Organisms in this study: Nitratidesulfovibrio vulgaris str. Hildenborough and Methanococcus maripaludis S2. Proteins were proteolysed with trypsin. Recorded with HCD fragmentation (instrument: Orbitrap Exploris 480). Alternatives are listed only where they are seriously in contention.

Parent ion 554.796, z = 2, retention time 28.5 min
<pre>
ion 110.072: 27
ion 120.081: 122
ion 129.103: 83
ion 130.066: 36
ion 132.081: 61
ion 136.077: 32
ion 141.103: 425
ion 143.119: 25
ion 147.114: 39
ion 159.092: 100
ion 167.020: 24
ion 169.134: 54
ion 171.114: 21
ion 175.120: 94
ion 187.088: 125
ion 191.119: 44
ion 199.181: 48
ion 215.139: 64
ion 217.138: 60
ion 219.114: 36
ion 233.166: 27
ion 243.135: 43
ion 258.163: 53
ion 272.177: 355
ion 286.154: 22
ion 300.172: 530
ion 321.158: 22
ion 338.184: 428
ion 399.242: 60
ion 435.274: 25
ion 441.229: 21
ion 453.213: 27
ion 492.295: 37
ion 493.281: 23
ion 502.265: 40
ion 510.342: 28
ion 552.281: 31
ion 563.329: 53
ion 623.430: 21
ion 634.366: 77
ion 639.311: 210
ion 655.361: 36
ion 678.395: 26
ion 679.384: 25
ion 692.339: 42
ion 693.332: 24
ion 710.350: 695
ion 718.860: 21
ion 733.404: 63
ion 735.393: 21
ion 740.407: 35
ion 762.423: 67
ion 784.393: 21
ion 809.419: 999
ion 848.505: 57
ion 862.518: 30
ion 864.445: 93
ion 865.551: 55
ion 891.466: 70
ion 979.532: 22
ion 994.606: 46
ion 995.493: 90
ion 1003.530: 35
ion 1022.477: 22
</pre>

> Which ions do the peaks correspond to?
136.077: Y immonium
143.119: internal-VA-CO
159.092: W immonium
171.114: internal-VA
175.120: y1
258.163: internal-WV-CO
272.177: a2
286.154: internal-WV
300.172: b2
321.158: y2-NH3
338.184: y2
399.242: b3
453.213: y3
552.281: y4
639.311: y5
692.339: y6-H2O
710.350: y6
809.419: y7
995.493: y8

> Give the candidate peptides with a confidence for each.
LWVASVDYR [almost certain, 99%]

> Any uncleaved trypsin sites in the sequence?
None present.